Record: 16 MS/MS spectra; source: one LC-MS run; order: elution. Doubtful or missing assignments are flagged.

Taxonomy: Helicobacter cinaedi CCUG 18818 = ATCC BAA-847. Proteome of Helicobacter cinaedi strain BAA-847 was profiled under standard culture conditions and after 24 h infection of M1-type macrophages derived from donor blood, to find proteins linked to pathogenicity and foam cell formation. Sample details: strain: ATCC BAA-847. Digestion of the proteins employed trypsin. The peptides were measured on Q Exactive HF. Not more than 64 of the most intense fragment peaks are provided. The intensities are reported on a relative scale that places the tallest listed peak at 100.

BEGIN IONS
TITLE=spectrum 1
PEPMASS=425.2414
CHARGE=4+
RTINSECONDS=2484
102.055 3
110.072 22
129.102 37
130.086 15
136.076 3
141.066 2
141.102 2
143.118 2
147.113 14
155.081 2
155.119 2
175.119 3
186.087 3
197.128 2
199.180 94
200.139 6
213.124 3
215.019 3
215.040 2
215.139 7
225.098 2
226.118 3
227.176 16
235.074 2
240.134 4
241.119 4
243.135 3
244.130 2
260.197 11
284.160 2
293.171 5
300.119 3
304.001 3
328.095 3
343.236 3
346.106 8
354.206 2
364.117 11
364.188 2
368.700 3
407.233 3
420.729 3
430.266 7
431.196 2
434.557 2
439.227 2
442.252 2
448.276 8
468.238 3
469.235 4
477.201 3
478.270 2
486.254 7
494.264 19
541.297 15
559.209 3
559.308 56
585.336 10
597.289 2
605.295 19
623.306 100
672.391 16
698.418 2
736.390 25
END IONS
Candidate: KELDKEANALHSTLK picked at isotope +1
P(correct): 0.90
Explained peaks: y1-H2O at 129.10 | Imm-H at 110.07 | y1-NH3 at 130.09 | y1 at 147.11 | y2 at 260.20 | y5 at 585.34 | y4 at 448.28 | y4-H2O at 430.27 | b4 at 486.25 | y5²⁺ at 293.17 | b2-H2O at 240.13 | b2-NH3 at 241.12 | a3 at 343.24 | Imm-E at 102.06 | parent-NH3⁴⁺ at 420.73 | y6 at 698.42 | b3-NH3 at 354.21 | y8²⁺ at 442.25

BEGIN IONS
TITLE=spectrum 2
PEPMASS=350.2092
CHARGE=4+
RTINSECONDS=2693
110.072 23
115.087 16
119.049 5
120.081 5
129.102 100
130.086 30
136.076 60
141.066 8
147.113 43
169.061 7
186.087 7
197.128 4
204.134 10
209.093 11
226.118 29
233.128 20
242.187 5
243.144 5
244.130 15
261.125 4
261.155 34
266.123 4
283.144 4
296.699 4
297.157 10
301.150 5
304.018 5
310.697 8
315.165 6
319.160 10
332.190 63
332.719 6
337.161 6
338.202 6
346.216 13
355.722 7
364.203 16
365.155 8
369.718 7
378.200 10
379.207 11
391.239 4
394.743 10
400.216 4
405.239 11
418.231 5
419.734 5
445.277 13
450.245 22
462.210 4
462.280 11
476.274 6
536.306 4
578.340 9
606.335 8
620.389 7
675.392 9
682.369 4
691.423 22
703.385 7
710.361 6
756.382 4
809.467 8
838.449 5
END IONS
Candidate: LKLQHAPYIANK picked at isotope +2
P(correct): 0.99
Explained peaks: y1-H2O at 129.10 | y3 at 332.19 | Imm-Y at 136.08 | y1 at 147.11 | y2 at 261.16 | y1-NH3 at 130.09 | Imm-H at 110.07 | b6 at 691.42 | int. LQHA at 450.25 | int. PY-CO at 233.13 | y2-NH3 at 244.13 | y4 at 445.28 | b6²⁺ at 346.22 | int. LQH at 379.21 | b7²⁺ at 394.74 | b5²⁺ at 310.70 | b5 at 620.39 | int. AN at 186.09 | b8²⁺ at 476.27 | int. QHA at 337.16 | y3-NH3 at 315.17 | b2 at 242.19 | y2-H2O at 243.14 | int. QH at 266.12 | int. PY at 261.13

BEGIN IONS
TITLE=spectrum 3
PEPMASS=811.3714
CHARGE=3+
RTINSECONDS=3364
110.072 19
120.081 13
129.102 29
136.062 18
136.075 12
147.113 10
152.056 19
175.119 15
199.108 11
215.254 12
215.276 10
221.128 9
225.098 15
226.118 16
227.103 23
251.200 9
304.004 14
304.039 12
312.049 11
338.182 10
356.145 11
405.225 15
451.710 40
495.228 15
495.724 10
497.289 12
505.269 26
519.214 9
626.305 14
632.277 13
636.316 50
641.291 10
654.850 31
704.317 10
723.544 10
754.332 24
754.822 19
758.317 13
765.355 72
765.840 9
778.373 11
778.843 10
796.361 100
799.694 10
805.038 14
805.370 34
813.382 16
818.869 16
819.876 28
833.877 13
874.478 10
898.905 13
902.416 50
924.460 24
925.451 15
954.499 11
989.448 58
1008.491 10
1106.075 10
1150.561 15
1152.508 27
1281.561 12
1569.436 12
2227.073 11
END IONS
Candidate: FTRFEDKPEEYSHEMTQTR picked at isotope +1
P(correct): 0.99
Explained peaks: b6 at 796.36 | y6 at 765.36 | y8 at 989.45 | y7 at 902.42 | y5 at 636.32 | y7²⁺ at 451.71 | parent-NH3³⁺ at 805.37 | y9 at 1152.51 | y4 at 505.27 | y12²⁺ at 754.33 | b7 at 924.46 | int. PE at 227.10 | Imm-H at 110.07 | b3 at 405.23 | y8²⁺ at 495.23 | y1 at 175.12 | b9 at 1150.56 | int. SH at 225.10 | parent-H2O³⁺ at 805.04 | b13²⁺ at 833.88 | Imm-F at 120.08 | y10-H2O²⁺ at 632.28 | Imm-Y at 136.08 | y10 at 1281.56 | int. PEE at 356.15 | int. PE-CO at 199.11 | y10²⁺ at 641.29 | a2 at 221.13

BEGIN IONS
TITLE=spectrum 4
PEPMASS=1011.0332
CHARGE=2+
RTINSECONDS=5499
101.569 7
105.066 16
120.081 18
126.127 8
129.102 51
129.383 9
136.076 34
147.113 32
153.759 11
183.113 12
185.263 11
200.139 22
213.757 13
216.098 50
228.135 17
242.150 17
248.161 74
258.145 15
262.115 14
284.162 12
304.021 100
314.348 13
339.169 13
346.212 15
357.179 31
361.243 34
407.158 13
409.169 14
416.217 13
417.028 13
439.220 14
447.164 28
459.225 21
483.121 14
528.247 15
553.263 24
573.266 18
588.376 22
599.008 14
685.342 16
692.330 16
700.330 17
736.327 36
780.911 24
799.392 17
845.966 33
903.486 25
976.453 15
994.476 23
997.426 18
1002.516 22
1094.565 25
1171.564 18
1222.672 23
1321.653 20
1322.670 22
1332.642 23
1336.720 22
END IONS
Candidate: SQN(+0.98)LQLNKEDYVNIITK
P(correct): 0.95
Explained peaks: y2 at 248.16 | y1-H2O at 129.10 | b2 at 216.10 | y3 at 361.24 | Imm-Y at 136.08 | y14²⁺ at 845.97 | y1 at 147.11 | int. QN(+0.98)L at 357.18 | y9 at 1094.57 | y15²⁺ at 903.49 | y13-NH3²⁺ at 780.91 | y10 at 1222.67 | y5 at 588.38 | parent-NH3²⁺ at 1002.52 | y11 at 1336.72 | b10 at 1171.56 | b7 at 799.39 | b6 at 685.34

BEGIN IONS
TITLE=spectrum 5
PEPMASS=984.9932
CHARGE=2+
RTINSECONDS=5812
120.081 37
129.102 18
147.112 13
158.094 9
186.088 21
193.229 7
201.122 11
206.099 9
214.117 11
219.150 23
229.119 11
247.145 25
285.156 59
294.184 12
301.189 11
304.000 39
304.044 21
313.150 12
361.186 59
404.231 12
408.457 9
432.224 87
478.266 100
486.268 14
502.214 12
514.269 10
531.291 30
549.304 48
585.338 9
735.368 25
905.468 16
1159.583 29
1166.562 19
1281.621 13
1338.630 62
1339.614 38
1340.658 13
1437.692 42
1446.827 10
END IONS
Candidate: FVNAVVGN(+0.98)SSSGLGEAPSFK picked at isotope +1
P(correct): 0.90
Explained peaks: y4 at 478.27 | b4 at 432.22 | y14 at 1338.63 | int. VNA at 285.16 | b3 at 361.19 | y5 at 549.30 | y15 at 1437.69 | Imm-F at 120.08 | b5 at 531.29 | b2 at 247.15 | y7 at 735.37 | a2 at 219.15 | int. NA at 186.09 | y12 at 1166.56 | y1-H2O at 129.10 | y9 at 905.47 | y1 at 147.11 | y13 at 1281.62 | a4 at 404.23 | y2 at 294.18 | int. VN at 214.12 | b5-NH3 at 514.27 | int. NA-CO at 158.09

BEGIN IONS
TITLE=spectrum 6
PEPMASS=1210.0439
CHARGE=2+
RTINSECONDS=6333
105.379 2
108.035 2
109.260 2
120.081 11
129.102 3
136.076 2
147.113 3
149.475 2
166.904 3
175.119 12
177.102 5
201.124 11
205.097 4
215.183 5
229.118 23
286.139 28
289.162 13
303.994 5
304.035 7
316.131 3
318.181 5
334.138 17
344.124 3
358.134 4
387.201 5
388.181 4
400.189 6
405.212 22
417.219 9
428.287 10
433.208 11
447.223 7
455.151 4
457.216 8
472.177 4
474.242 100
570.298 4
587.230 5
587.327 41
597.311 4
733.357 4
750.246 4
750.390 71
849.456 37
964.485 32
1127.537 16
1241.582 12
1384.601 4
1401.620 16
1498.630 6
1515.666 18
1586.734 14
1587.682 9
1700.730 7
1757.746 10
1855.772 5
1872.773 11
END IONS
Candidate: VEGFLN(+0.98)GNANC(+57.02)NYDVYIGQNR picked at isotope +1
P(correct): 0.90
Explained peaks: y4 at 474.24 | y6 at 750.39 | y5 at 587.33 | y7 at 849.46 | y8 at 964.49 | b3 at 286.14 | b2 at 229.12 | a4 at 405.21 | y12 at 1515.67 | int. EGF at 334.14 | y9 at 1127.54 | y11 at 1401.62 | y2 at 289.16 | y10 at 1241.58 | y1 at 175.12 | a2 at 201.12 | Imm-F at 120.08 | y16 at 1872.77 | b4 at 433.21 | y15 at 1757.75 | y3 at 417.22 | y4-NH3 at 457.22 | int. EGFL at 447.22 | y14 at 1700.73 | y12-NH3 at 1498.63 | y3-NH3 at 400.19 | int. GFL at 318.18 | int. GF-CO at 177.10 | y16-NH3 at 1855.77 | y11-NH3 at 1384.60 | y6-NH3 at 733.36 | int. GF at 205.10 | y5-NH3 at 570.30 | int. N(+0.98)GNA at 358.13 | int. EGF-H2O at 316.13 | Imm-Y at 136.08

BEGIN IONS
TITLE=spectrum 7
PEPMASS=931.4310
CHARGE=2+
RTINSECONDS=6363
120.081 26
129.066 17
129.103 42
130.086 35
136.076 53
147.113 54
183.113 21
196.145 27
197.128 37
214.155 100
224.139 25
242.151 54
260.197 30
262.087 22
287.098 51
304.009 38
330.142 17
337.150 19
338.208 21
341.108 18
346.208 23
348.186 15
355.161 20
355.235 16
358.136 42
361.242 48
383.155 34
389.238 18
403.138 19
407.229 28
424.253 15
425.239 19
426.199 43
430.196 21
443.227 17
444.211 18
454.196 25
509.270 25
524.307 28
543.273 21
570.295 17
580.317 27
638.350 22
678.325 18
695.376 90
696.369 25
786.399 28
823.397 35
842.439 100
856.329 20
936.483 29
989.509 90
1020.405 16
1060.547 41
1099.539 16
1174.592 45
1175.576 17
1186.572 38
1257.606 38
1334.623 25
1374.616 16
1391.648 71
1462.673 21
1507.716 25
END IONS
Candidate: LN(+0.98)GNAGC(+57.02)NAFFGNYTLK
P(correct): 0.98
Explained peaks: y7 at 842.44 | y8 at 989.51 | y6 at 695.38 | y12 at 1391.65 | y1 at 147.11 | Imm-Y at 136.08 | int. N(+0.98)GN at 287.10 | y3 at 361.24 | y10 at 1174.59 | y1-H2O at 129.10 | int. N(+0.98)GNA at 358.14 | y9 at 1060.55 | y1-NH3 at 130.09 | b4-NH3 at 383.16 | y2 at 260.20 | y4 at 524.31 | Imm-F at 120.08 | b5-NH3 at 454.20 | y11 at 1334.62 | y5 at 638.35 | y13 at 1462.67 | b9-NH3 at 856.33 | int. NAGC(+57.02) at 403.14 | int. AG at 129.07 | y12-NH3 at 1374.62

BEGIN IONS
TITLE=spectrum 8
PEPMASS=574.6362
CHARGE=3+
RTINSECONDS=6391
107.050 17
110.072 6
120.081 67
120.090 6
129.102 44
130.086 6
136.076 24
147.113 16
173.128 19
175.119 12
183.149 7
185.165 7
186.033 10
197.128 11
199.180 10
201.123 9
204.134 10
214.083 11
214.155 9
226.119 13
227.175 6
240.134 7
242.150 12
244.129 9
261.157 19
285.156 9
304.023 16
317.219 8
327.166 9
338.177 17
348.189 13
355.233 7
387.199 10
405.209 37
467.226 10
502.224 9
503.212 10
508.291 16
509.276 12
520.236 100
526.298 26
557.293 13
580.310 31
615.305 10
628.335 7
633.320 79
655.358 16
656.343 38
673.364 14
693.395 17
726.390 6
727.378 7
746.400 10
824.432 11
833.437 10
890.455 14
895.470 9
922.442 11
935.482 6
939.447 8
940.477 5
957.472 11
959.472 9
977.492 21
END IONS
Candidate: QLLGNFASGSILN(+0.98)GSNK picked at isotope +1
P(correct): 0.90
Explained peaks: y5 at 520.24 | y6 at 633.32 | Imm-F at 120.08 | y1-H2O at 129.10 | b6-NH3 at 656.34 | y4 at 405.21 | b5 at 526.30 | y10 at 977.49 | int. SI-CO at 173.13 | y2 at 261.16 | b6-H2O at 655.36 | b5-H2O at 508.29 | y1 at 147.11 | b6 at 673.36 | y9 at 890.46 | y3 at 348.19 | b5-NH3 at 509.28 | b2 at 242.15 | b10-H2O at 957.47 | y4-H2O at 387.20 | int. LL-CO at 199.18 | y5-NH3 at 503.21 | y6-H2O at 615.31 | y7 at 746.40 | y8 at 833.44 | int. LGN at 285.16 | a2 at 214.16 | y5-H2O at 502.22 | y10-H2O at 959.47 | y2-NH3 at 244.13 | int. SI at 201.12 | b3 at 355.23 | b7-NH3 at 727.38 | y1-NH3 at 130.09 | int. LL at 227.18 | b7-H2O at 726.39

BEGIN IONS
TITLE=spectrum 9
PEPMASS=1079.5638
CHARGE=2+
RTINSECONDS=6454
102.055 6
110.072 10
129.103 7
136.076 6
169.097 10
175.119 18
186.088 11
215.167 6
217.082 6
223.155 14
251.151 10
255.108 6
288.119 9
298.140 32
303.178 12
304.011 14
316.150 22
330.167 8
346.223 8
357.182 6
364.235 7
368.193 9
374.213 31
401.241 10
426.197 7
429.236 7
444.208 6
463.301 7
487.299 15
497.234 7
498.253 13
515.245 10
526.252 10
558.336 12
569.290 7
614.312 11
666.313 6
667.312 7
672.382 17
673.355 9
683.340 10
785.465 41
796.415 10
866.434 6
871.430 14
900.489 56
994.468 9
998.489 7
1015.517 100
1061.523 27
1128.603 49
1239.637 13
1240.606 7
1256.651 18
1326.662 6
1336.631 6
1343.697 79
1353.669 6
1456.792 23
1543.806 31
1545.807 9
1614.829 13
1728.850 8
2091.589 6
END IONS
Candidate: VSEINASLSQIN(+0.98)DINALAQR picked at isotope +1
P(correct): 0.90
Explained peaks: y9 at 1015.52 | y12 at 1343.70 | y8 at 900.49 | y10 at 1128.60 | y7 at 785.47 | b3-H2O at 298.14 | y3 at 374.21 | y14 at 1543.81 | y13 at 1456.79 | b3 at 316.15 | y11 at 1256.65 | y1 at 175.12 | y6 at 672.38 | y4 at 487.30 | b12-H2O at 1239.64 | y15 at 1614.83 | y5 at 558.34 | y2 at 303.18 | int. NA at 186.09 | b6 at 614.31 | b2-H2O at 169.10 | b8-H2O at 796.42 | b5-NH3 at 526.25 | a4 at 401.24 | b7-H2O at 683.34 | int. SEI at 330.17 | b4 at 429.24 | y9-NH3 at 998.49 | b12-NH3 at 1240.61 | int. SE at 217.08 | Imm-E at 102.06 | y3-NH3 at 357.18 | int. SEIN at 444.21 | y12-NH3 at 1326.66

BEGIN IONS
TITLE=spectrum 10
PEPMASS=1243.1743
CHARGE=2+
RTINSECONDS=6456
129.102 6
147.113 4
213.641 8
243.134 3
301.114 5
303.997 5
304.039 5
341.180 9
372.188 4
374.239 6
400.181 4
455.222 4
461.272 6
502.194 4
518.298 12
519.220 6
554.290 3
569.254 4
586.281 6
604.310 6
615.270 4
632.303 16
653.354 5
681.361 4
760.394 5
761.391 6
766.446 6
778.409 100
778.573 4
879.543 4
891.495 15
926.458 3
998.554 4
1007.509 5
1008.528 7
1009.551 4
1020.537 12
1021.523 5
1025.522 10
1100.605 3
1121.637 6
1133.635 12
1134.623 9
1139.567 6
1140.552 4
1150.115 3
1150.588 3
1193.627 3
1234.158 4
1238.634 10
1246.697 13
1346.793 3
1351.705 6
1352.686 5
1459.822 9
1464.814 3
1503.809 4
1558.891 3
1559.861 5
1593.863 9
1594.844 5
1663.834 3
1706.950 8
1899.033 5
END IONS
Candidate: VSVGENPDKVNVIIEIPYGSNIK picked at isotope +1
P(correct): 0.99
Explained peaks: y7 at 778.41 | int. PYGSNI at 632.30 | y8 at 891.50 | y11 at 1246.70 | y5 at 518.30 | y9 at 1020.54 | y10 at 1133.64 | b10 at 1025.52 | b12 at 1238.63 | y13 at 1459.82 | b15 at 1593.86 | int. PDK at 341.18 | b16 at 1706.95 | b11 at 1139.57 | b13 at 1351.71 | int. PYGSN at 519.22 | b6 at 586.28 | y1-H2O at 129.10 | y4 at 461.27 | y7-NH3 at 761.39 | y3 at 374.24 | b10-H2O at 1007.51 | y7-H2O at 760.39 | y17 at 1899.03 | int. GEN at 301.11 | b6-NH3 at 569.25 | parent-NH3²⁺ at 1234.16 | y18-NH3²⁺ at 998.55 | int. VGEN at 400.18 | y1 at 147.11 | int. GSNI at 372.19 | int. NPDK at 455.22 | y6 at 681.36 | b14 at 1464.81 | b9 at 926.46 | y14 at 1558.89 | int. PDKVN at 554.29 | int. IE at 243.13

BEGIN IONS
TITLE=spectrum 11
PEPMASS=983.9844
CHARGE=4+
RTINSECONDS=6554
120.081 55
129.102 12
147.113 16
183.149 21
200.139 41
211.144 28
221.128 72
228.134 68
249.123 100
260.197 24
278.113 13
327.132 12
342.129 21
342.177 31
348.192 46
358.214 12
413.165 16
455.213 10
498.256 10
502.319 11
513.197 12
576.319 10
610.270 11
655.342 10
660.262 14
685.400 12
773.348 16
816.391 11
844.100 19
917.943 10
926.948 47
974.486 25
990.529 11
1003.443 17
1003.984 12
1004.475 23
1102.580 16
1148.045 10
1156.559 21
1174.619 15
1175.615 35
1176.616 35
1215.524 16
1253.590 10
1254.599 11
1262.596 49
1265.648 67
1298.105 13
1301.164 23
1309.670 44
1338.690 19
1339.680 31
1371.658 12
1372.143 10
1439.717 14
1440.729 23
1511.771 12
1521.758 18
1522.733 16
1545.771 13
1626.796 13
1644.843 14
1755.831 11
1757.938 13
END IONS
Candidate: NLNINYTPLFFAPDGTFPNHHPDPSEEKNLHDLK picked at isotope +1
P(correct): 0.85
Explained peaks: b2 at 228.13 | Imm-F at 120.08 | y22²⁺ at 1262.60 | y32⁴⁺ at 926.95 | y11 at 1309.67 | a2 at 200.14 | b3 at 342.18 | y2 at 260.20 | y20²⁺ at 1156.56 | y13 at 1521.76 | y1 at 147.11 | y23²⁺ at 1298.11 | y1-H2O at 129.10 | y17²⁺ at 1003.98 | y24²⁺ at 1371.66 | int. PLF at 358.21 | b7-NH3 at 816.39 | b22²⁺ at 1254.60 | y11²⁺ at 655.34 | int. PLFFA at 576.32 | y20-NH3²⁺ at 1148.05 | y22-H2O²⁺ at 1253.59

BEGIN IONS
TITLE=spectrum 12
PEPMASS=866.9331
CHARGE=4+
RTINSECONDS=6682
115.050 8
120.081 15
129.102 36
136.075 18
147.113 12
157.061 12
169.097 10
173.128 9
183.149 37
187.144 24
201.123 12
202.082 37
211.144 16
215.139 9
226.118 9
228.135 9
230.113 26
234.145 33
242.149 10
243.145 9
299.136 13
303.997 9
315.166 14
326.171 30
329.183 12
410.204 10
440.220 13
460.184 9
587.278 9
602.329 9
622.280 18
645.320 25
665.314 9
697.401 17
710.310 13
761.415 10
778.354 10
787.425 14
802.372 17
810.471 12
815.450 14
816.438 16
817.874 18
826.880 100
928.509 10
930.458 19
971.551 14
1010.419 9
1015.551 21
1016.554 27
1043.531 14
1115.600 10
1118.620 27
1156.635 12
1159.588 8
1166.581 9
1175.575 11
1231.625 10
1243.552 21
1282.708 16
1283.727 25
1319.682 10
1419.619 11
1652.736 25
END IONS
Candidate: SNPLDNFTILNNLNKLPPNTPTQDHNTTDSK picked at isotope +1
P(correct): 0.75
Explained peaks: y15²⁺ at 826.88 | b2 at 202.08 | y1-H2O at 129.10 | y2 at 234.15 | int. PLD at 326.17 | y15 at 1652.74 | y11 at 1243.55 | y11²⁺ at 622.28 | y15-H2O²⁺ at 817.87 | y7 at 802.37 | Imm-F at 120.08 | b3 at 299.14 | y1 at 147.11 | y22²⁺ at 1231.63 | y14²⁺ at 778.35 | int. PPNT at 410.20 | y6 at 665.31 | y21-NH3²⁺ at 1166.58

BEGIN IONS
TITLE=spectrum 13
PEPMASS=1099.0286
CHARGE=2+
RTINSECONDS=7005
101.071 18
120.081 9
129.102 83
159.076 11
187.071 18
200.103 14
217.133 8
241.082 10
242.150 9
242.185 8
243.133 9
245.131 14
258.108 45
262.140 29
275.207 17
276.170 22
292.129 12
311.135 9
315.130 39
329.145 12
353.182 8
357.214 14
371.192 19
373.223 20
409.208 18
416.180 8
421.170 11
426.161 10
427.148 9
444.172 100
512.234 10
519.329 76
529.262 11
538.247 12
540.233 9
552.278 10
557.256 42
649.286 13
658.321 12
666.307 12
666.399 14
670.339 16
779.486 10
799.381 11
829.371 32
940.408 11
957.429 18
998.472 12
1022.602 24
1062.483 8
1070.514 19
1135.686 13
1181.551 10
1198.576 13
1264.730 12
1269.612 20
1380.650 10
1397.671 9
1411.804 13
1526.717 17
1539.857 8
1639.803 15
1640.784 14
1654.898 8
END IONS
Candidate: DAQEILEQAQLQYQEFKD picked at isotope +1
P(correct): 0.99
Explained peaks: b4 at 444.17 | int. QE at 258.11 | b5 at 557.26 | b3 at 315.13 | y6 at 829.37 | y2 at 262.14 | int. FK at 276.17 | y10 at 1269.61 | y8 at 1070.51 | int. QEI at 371.19 | y3 at 409.21 | y7 at 957.43 | b2 at 187.07 | Imm-Q at 101.07 | y12 at 1526.72 | b6 at 670.34 | y13 at 1639.80 | b14-H2O at 1640.78 | int. AQ at 200.10 | y5-NH3 at 649.29 | y9 at 1198.58 | y4 at 538.25 | b9 at 998.47 | int. AQE at 329.15 | int. QY at 292.13 | y5 at 666.31 | int. YQE at 421.17 | a2 at 159.08 | y7-NH3 at 940.41 | b7 at 799.38 | a5 at 529.26 | y9-NH3 at 1181.55 | b4-H2O at 426.16 | y11-NH3 at 1380.65 | b4-NH3 at 427.15 | y11 at 1397.67 | int. EI at 243.13 | Imm-F at 120.08 | b5-NH3 at 540.23 | int. AQE-H2O at 311.14 | int. QL at 242.15 | int. QEI-H2O at 353.18 | a4 at 416.18

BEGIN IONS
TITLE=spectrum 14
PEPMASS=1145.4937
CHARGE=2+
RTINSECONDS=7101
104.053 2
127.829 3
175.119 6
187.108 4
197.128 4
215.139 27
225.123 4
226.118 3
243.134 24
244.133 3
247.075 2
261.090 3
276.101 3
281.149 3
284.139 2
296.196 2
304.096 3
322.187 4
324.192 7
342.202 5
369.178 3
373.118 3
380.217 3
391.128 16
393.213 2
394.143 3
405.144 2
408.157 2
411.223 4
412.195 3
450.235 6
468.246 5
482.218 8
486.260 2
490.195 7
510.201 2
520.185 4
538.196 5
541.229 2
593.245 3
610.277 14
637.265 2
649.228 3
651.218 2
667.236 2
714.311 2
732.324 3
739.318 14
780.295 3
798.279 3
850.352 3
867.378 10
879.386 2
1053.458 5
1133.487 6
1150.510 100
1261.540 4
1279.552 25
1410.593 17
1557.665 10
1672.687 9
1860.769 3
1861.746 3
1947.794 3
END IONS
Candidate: EIVSGMDFMEPWQEQC(+57.02)FR picked at isotope +1
P(correct): 0.99
Explained peaks: y8 at 1150.51 | a2 at 215.14 | y9 at 1279.55 | b2 at 243.13 | y10 at 1410.59 | int. SGMD at 391.13 | y4 at 610.28 | y5 at 739.32 | y6 at 867.38 | y11 at 1557.67 | y12 at 1672.69 | y3 at 482.22 | b3-H2O at 324.19 | y8-NH3 at 1133.49 | y1 at 175.12 | b5-H2O at 468.25 | b3 at 342.20 | y7 at 1053.46 | b2-H2O at 225.12 | y9-H2O at 1261.54 | int. VS at 187.11 | y2 at 322.19 | b4-H2O at 411.22 | y6-NH3 at 850.35 | int. GMD at 304.10 | y15 at 1947.79 | int. PWQ at 412.20 | y4-NH3 at 593.25 | b7 at 732.32 | int. MDF at 394.14 | int. ME at 261.09 | int. SGM at 276.10 | b7-H2O at 714.31 | Imm-M at 104.05 | b8 at 879.39 | int. MD at 247.08 | int. FME at 408.16 | int. PW at 284.14 | b5 at 486.26

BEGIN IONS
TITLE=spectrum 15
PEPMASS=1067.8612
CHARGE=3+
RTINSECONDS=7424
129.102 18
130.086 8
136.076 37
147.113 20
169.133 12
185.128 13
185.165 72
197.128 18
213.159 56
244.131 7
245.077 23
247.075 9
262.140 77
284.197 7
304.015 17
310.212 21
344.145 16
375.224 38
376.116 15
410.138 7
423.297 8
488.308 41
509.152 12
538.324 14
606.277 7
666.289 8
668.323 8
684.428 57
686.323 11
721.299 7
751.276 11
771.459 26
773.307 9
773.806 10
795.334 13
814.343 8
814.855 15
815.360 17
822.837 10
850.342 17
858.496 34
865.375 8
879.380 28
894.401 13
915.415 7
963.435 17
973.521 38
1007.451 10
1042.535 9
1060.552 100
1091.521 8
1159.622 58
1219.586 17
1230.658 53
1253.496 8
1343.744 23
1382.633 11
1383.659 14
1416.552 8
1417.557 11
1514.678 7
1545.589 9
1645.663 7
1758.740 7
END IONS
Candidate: IVYDDDELKQYMDEVIAVSDSSPVLIDK picked at isotope +2
P(correct): 0.99
Explained peaks: y10 at 1060.55 | y2 at 262.14 | a2 at 185.17 | y11 at 1159.62 | y6 at 684.43 | b2 at 213.16 | y12 at 1230.66 | y4 at 488.31 | y9 at 973.52 | y3 at 375.22 | Imm-Y at 136.08 | y8 at 858.50 | b14²⁺ at 879.38 | y7 at 771.46 | int. DE at 245.08 | y13 at 1343.74 | int. PVL at 310.21 | y1 at 147.11 | y1-H2O at 129.10 | int. PV at 197.13 | b13²⁺+i at 815.36 | b10 at 1219.59 | b8 at 963.44 | b7 at 850.34 | int. DEV at 344.15 | b13²⁺ at 814.86 | int. MDE at 376.12 | int. PVLID at 538.32 | int. IA at 185.13 | int. YDDD at 509.15 | int. PV-CO at 169.13 | b11 at 1382.63 | int. MD at 247.08 | y10-H2O at 1042.54 | y1-NH3 at 130.09 | b9 at 1091.52 | int. PVLI at 423.30 | int. VIA at 284.20 | b6 at 721.30 | y2-H2O at 244.13 | b5 at 606.28 | int. YMD at 410.14

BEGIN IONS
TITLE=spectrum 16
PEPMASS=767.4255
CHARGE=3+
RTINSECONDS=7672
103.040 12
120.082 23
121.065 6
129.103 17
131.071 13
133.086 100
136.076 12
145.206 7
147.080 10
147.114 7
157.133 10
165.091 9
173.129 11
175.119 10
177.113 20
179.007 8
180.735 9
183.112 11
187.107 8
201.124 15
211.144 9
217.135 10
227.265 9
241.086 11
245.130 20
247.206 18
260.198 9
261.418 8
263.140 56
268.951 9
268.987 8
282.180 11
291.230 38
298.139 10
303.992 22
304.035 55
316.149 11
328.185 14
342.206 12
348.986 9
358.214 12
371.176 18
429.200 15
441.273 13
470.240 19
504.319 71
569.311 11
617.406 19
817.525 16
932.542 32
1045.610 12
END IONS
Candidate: LSVPIC(+57.02)VVGN(+0.98)GASLDSLLPFIK
P(correct): 0.90
Explained peaks: y4 at 504.32 | y8 at 932.54 | Imm-F at 120.08 | y5 at 617.41 | int. PIC(+57.02) at 371.18 | y1-H2O at 129.10 | y7 at 817.53 | b2 at 201.12 | int. LPF at 358.21 | y9 at 1045.61 | b2-H2O at 183.11 | int. PIC(+57.02)VV at 569.31 | b3-H2O at 282.18 | int. SLD at 316.15 | a2 at 173.13 | int. SLD-H2O at 298.14 | y2 at 260.20 | y1 at 147.11